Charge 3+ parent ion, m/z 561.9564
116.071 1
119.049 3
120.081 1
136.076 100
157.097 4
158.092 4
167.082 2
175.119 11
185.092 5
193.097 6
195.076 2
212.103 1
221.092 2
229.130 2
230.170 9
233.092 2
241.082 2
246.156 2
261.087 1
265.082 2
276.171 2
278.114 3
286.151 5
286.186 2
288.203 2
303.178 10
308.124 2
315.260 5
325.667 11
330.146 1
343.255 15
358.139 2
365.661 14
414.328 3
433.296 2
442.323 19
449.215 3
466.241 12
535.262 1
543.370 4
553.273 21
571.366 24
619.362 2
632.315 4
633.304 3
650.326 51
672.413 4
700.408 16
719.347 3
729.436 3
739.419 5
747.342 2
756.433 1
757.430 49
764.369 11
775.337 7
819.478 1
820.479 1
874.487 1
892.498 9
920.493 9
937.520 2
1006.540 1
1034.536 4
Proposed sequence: (+229.16)-LVEEGYNPSYGAR - high
Theoretical neutral mass: 1682.8467 Da
Precursor error: +0.4 ppm
Bond coverage: 12 of 12
Peak assignments:
175.119 → y1
246.156 → y2
303.178 → y3
466.241 → y4
553.273 → y5
650.326 → y6
325.667 → y6++
764.369 → y7
343.255 → b1
442.323 → b2
571.366 → b3
700.408 → b4
757.430 → b5
920.493 → b6
1034.536 → b7
158.092 → y1-NH3
229.130 → y2-NH3
286.151 → y3-NH3
449.215 → y4-NH3
535.262 → y5-H2O
632.315 → y6-H2O
633.304 → y6-NH3
747.342 → y7-NH3
739.419 → b5-H2O
315.260 → a1
414.328 → a2
543.370 → a3
672.413 → a4
729.436 → a5
892.498 → a6
1006.540 → a7
157.097 → int PS-CO
167.082 → int PS-H2O
185.092 → int PS
193.097 → int GY-CO
212.103 → int NP
221.092 → int GY
278.114 → int YN
308.124 → int SYG
136.076 → imm. Y
230.170 → tag ion

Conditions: The sample is from Synechococcus elongatus PCC 7942 = FACHB-805. Experimental condition: strain: PCC 7942; time: dawn; extract: soluble supernatant fraction. Protein cleavage by trypsin. Fragment spectra were generated by HCD and measured on Orbitrap Fusion Lumos.